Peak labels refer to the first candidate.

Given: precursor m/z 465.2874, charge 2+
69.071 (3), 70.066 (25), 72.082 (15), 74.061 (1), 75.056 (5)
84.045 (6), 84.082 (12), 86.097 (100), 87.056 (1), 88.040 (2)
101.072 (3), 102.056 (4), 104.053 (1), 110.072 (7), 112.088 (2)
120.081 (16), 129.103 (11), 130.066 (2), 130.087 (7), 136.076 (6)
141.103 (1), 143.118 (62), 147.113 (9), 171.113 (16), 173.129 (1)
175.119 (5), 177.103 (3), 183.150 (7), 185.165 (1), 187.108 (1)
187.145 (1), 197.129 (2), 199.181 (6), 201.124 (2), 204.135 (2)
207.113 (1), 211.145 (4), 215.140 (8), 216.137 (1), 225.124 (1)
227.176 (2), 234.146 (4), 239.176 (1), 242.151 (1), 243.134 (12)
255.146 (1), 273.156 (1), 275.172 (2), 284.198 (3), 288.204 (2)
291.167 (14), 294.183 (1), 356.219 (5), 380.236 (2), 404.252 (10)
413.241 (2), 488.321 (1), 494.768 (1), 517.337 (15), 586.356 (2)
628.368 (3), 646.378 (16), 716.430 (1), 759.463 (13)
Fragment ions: {"147.113": "y1", "234.146": "y2", "291.167": "y3", "404.252": "y4", "517.337": "y5", "646.378": "y6", "759.463": "y7", "380.236": "y7²⁺", "171.113": "b2", "284.198": "b3", "413.241": "b4", "129.103": "y1-H2O", "130.087": "y1-NH3", "216.137": "y2-H2O", "273.156": "y3-H2O", "628.368": "y6-H2O", "143.118": "a2", "199.181": "internal-II-CO", "215.140": "internal-IE-CO", "225.124": "internal-IE-H2O", "227.176": "internal-II", "243.134": "internal-IE", "356.219": "internal-IIE", "84.045": "imm(E-H2O)", "84.082": "imm(K-NH3)", "86.097": "imm(L/I)", "102.056": "imm(E)"}
Candidates, best first:
1. GIIELLGSK	99%
Calculated monoisotopic mass: 928.5593 Da | Error: +1.0 ppm | Explained intensity: 72% | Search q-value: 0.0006 | From protein: Ubiquitin carboxyl-terminal hydrolase 24 (USP24, Q9UPU5) | Precursor neutral mass: 928.560 Da | Stretches of unproven order: G1-I2

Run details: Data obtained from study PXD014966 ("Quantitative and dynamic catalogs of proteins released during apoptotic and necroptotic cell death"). Material from Homo sapiens was analysed. Digestion was done with trypsin. These are HCD spectra.